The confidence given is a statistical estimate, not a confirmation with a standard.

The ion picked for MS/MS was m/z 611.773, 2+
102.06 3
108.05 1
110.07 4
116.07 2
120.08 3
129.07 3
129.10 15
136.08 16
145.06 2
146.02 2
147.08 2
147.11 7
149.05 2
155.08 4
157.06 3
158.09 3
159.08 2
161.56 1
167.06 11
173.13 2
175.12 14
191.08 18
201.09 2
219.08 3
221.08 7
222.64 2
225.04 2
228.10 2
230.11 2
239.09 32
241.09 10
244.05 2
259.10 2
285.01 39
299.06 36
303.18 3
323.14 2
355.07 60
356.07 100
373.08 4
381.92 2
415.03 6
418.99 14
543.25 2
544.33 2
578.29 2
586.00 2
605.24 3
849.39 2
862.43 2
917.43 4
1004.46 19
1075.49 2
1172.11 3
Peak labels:
| m/z | ion |
|---|---|
| 175.12 | y1 +R |
| 303.18 | y3 +GA |
| 544.33 | y5 +IQ |
| 917.43 | y8 +EDE |
| 1004.46 | y9 +S |
| 1075.49 | y10 +A |
| 219.08 | b2 +M[Oxidation]A |
| 158.09 | y1-17 |
| 155.08 | b2-64 |
| 191.08 | a2 |
| 102.06 | imm E |
Proposed peptides:
* M[Oxidation]ASEDEIQGAR [0.90]
Molecular formula: C47H79N15O21S
Theoretical neutral mass: 1221.5296 Da
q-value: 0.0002
Order not shown by the fragments: E4-E6, I7-Q8, G9-A10

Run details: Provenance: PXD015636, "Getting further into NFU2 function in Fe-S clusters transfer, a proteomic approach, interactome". The sample was sourced from Arabidopsis thaliana. The study maps the protein interaction partners of the chloroplast iron-sulfur cluster transfer protein NFU2 in Arabidopsis. GFP-tagged protein complexes from crosslinked seedlings were captured by anti-GFP co-immunoprecipitation and identified by shotgun proteomics. Proteolysis: trypsin. Mass spectrometer: Q Exactive. The peak lists were processed by MaxQuant, which moves fragments of known charge to their 1+ m/z.